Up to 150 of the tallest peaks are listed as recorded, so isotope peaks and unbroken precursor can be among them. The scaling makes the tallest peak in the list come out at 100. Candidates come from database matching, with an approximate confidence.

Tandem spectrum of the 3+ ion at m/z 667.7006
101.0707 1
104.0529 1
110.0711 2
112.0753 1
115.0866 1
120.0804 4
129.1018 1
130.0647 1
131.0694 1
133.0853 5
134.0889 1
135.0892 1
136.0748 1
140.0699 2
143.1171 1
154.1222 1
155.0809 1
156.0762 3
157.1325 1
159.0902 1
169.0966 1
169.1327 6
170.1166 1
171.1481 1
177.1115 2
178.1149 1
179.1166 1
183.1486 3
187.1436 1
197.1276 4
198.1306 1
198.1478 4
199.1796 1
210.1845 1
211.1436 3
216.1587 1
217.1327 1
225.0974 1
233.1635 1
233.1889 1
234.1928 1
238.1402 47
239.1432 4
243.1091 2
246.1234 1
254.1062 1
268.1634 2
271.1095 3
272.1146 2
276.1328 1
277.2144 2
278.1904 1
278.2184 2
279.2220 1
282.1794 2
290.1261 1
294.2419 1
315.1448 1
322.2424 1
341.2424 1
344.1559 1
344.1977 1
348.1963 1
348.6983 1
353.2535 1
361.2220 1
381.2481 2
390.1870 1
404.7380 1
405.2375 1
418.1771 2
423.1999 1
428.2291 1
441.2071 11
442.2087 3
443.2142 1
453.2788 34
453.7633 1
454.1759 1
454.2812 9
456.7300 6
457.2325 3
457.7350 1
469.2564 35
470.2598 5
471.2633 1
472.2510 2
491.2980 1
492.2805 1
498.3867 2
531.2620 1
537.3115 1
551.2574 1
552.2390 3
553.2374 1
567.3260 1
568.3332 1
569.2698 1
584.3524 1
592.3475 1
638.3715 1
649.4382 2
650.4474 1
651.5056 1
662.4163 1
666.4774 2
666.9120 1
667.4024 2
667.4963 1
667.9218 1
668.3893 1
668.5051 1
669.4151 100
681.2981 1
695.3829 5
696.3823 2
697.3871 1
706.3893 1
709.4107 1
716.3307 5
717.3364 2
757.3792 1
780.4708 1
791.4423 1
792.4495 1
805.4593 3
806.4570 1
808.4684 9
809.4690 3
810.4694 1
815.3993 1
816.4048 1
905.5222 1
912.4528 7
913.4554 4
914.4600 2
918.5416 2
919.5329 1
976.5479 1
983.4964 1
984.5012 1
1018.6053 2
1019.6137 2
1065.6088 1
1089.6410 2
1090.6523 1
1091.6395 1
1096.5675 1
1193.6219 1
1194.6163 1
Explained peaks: 101.07 -> Imm-Q, 110.07 -> Imm-H, 120.08 -> Imm-F, 155.08 -> b2, 156.08 -> y1, 159.09 -> Imm-W, 225.10 -> y2-H2O, 243.11 -> y2, 268.16 -> b3, 276.13 -> y5-H2O(2+), 282.18 -> internal-PLA, 344.16 -> y3, 344.20 -> internal-PVF, 353.25 -> a4, 381.25 -> b4, 423.20 -> y4-H2O, 428.23 -> internal-LWQ, 441.21 -> y4, 442.21 -> y4 isotope, 443.21 -> y4 2nd isotope, 456.73 -> y8(2+), 457.23 -> y8(2+) isotope, 457.74 -> y8(2+) 2nd isotope, 472.25 -> internal-PVFQ, 551.26 -> y5-H2O, 552.24 -> y5-NH3, 553.24 -> y5-NH3 isotope, 567.33 -> b5, 568.33 -> b5 isotope, 569.27 -> y5, 695.38 -> b6, 696.38 -> b6 isotope, 697.39 -> b6 2nd isotope, 716.33 -> y6, 717.34 -> y6 isotope, 780.47 -> a7, 791.44 -> b7-NH3, 792.45 -> b7-NH3 isotope, 808.47 -> b7, 809.47 -> b7 isotope, 810.47 -> b7 2nd isotope, 815.40 -> y7, 816.40 -> y7 isotope, 905.52 -> b8, 912.45 -> y8, 913.46 -> y8 isotope, 914.46 -> y8 2nd isotope, 983.50 -> y9, 984.50 -> y9 isotope, 1018.61 -> b9, 1019.61 -> b9 isotope, 1089.64 -> b10, 1090.65 -> b10 isotope, 1096.57 -> y10, 1193.62 -> y11, 1194.62 -> y11 isotope
Top candidate: PGLLWQLPLAPVFQPTSH
Estimated confidence: 99%
Mods: none
Bonds covered: 16 of 17
Source protein: Folylpolyglutamate synthase, mitochondrial (FPGS, Q05932)
Position in protein: 333-350
Species: Homo sapiens
Order not shown by the fragments: P1-G2

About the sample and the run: The sample was obtained from Homo sapiens. Conditions of this sample: material: cultured cells; method: SILAC triplex (light, medium, heavy), Q Exactive HCD DDA; mixed cell types: embryonic stem cells, embryonic stem cell-derived MSC, bone marrow-derived MSC; extract: cytosolic protein fraction; fraction: 10. Fragmentation = HCD.